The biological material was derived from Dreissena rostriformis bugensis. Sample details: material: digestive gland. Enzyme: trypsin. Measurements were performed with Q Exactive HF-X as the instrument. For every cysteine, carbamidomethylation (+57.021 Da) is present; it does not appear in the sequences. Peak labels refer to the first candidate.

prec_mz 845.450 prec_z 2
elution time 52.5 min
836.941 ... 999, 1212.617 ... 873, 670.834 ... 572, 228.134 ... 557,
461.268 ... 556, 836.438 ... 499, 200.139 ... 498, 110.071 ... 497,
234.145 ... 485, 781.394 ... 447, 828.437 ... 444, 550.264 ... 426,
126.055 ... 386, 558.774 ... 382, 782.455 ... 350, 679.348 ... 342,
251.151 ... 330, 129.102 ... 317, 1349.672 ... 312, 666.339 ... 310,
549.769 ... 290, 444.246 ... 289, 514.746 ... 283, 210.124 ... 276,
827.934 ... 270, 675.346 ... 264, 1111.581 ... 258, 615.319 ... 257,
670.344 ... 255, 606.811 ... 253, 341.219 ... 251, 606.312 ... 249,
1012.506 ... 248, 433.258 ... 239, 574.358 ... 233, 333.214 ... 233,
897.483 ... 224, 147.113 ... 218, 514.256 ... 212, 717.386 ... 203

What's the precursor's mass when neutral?
Neutral mass = 2 × (m/z − 1.00728) = 1688.885 Da.

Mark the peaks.
147.113 (y1 +K), 234.145 (y2 +S), 333.214 (y3 +V), 461.268 (y4 +Q), 574.358 (y5 +I), 782.455 (y7 +HA), 897.483 (y8 +D), 1012.506 (y9 +D), 1111.581 (y10 +V), 1212.617 (y11 +T), 606.811 (y11++), 1349.672 (y12 +H), 675.346 (y12++), 228.134 (b2 +QV), 341.219 (b3 +L), 558.774 (b10++), 615.319 (b11++ +I), 679.348 (b12++ +Q), 129.102 (y1-H2O), 444.246 (y4-NH3), 666.339 (y12-H2O++), 210.124 (b2-H2O), 514.256 (b9-H2O++), 514.746 (b9-NH3++), 549.769 (b10-H2O++), 550.264 (b10-NH3++), 606.312 (b11-H2O++), 670.344 (b12-H2O++), 670.834 (b12-NH3++), 200.139 (a2), 836.438 (prec-H2O++), 836.941 (prec-NH3++), 251.151 (internal-LH), 110.071 (immonium H)

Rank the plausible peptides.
{"QVLHTVDDHAIQVSK": "99%"}

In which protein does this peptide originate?
Transglutaminase-like domain-containing protein (DPMN_165243, A0A9D4EVQ6, Dreissena polymorpha), residues 642 to 656.

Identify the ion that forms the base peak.
m/z 836.941 = prec-NH3++; the whole peptide after loss of ammonia.

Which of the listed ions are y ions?
y1, y2, y3, y4, y5, y7, y8, y9, y10, y11 and y12.